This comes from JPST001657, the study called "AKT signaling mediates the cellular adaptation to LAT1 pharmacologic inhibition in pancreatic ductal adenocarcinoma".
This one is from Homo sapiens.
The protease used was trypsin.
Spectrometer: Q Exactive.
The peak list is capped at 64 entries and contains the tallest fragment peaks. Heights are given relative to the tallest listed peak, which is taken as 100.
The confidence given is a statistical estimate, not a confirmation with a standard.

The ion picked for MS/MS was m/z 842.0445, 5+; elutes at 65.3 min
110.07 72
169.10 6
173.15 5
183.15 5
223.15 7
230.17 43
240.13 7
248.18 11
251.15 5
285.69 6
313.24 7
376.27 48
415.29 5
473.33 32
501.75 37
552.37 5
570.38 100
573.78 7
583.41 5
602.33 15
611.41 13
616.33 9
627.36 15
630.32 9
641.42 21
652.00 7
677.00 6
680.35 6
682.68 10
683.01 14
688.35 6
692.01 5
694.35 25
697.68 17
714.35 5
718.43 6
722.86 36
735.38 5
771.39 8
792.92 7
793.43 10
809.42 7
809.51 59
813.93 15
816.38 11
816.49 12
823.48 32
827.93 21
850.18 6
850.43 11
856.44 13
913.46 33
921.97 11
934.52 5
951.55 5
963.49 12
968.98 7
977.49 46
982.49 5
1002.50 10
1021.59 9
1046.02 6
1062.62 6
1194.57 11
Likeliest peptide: (+229.16)-GSIDREDGSLQGPIGNQHIY(+79.97)QPVGK(+229.16)PDPAAPPK(+229.16) - 99%
Formula: C174[13C]12H297N47[15N]3O58P
Precursor error: -0.4 ppm
Bond coverage: 22 of 32
Protein: Focal adhesion kinase 1 (PTK2, Q05397)
Protein positions: 842-874
Assigned peaks: 376.27 [y1]; 473.33 [y2]; 570.38 [y3]; 285.69 [y3(2+)]; 641.42 [y4]; 809.51 [y6]; 1021.59 [y8]; 718.43 [y10(2+)]; 816.49 [y12(2+)]; 602.33 [b4]; 1002.50 [b7]; 501.75 [b7(2+)]; 573.78 [b9(2+)]; 630.32 [b10(2+)]; 694.35 [b11(2+)]; 722.86 [b12(2+)]; 771.39 [b13(2+)]; 827.93 [b14(2+)]; 856.44 [b15(2+)]; 913.46 [b16(2+)]; 977.49 [b17(2+)]; 1046.02 [b18(2+)]; 697.68 [b18(3+)]; 735.38 [b19(3+)]; 816.38 [b20(3+)]; 552.37 [y3-H2O]; 714.35 [b12-NH3(2+)]; 968.98 [b17-NH3(2+)]; 169.10 [int. PA]; 223.15 [int. HI-CO]; 240.13 [int. PAA]; 251.15 [int. HI]; 415.29 [int. GK(+229.16)]; 611.41 [int. PVGK(+229.16)]; 627.36 [int. GK(+229.16)PD]; 823.48 [int. PVGK(+229.16)PD]; 110.07 [immonium H]; 230.17 [whole tag]